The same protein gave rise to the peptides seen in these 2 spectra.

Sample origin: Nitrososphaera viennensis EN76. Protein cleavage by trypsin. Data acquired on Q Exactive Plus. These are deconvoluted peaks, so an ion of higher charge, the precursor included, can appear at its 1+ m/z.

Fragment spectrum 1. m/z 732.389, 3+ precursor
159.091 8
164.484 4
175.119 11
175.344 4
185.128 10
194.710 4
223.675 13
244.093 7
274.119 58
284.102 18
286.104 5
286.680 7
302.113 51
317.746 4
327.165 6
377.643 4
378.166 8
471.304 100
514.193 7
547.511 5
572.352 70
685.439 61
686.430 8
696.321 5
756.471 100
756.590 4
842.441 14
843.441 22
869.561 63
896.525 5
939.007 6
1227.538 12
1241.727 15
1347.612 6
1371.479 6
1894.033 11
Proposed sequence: DWTEFFKDGTVLALTPAKR 99%
Fragment matches: Imm-W 159.091, y1 175.119, int(LA) 185.128, a2 274.119, b2-18 284.102, y5^2 286.680, b2 302.113, int(TEF) 378.166, y4 471.304, b4-18 514.193, y5 572.352, y6 685.439, y7 756.471, y8 869.561, y17-17^2 939.007, b10 1227.538, y12 1241.727, y17 1894.033

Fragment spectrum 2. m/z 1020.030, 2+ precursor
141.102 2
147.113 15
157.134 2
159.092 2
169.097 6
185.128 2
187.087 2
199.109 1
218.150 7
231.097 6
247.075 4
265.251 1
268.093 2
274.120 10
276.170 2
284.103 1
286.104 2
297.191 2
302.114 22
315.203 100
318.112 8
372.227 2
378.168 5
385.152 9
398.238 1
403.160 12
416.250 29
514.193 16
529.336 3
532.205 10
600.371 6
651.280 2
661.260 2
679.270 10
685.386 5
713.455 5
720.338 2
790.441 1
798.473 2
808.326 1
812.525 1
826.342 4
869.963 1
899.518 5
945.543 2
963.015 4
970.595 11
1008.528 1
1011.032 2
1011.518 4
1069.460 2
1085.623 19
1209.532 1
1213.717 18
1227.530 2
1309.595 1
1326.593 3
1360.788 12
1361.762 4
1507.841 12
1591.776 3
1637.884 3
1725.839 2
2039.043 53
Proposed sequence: DWTEFFKDGTVLALTPAK 99%
Fragment matches: int(PA-28) 141.102, y1 147.113, int(LA-28) 157.134, Imm-W 159.092, int(PA) 169.097, int(LA) 185.128, int(TP) 199.109, y2 218.150, int(TE) 231.097, a2 274.120, int(FK) 276.170, b2-18 284.103, y3-18 297.191, b2 302.114, y3 315.203, int(TEF) 378.168, b3-18 385.152, y4-18 398.238, b3 403.160, y4 416.250, b4-18 514.193, y5 529.336, b4 532.205, y6 600.371, a5 651.280, b5-18 661.260, b5 679.270, y7 713.455, b12^2 720.338, b6-18 808.326, y8 812.525, b6 826.342, y10 970.595, prec-18^2 1011.032, prec-17^2 1011.518, b8 1069.460, y11 1085.623, b10-18 1209.532, y12 1213.717, b10 1227.530, b11 1326.593, y13 1360.788, y14 1507.841, prec 2039.043

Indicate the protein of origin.
Putative glyoxalase/bleomycin resistance protein/dioxygenase (NVIE_003830, A0A060HGV2).

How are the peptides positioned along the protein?
DWTEFFKDGTVLALTPAK (65-82), DWTEFFKDGTVLALTPAKR (65-83).

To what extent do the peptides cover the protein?
Residue count: 19 covered of 161 total (12%).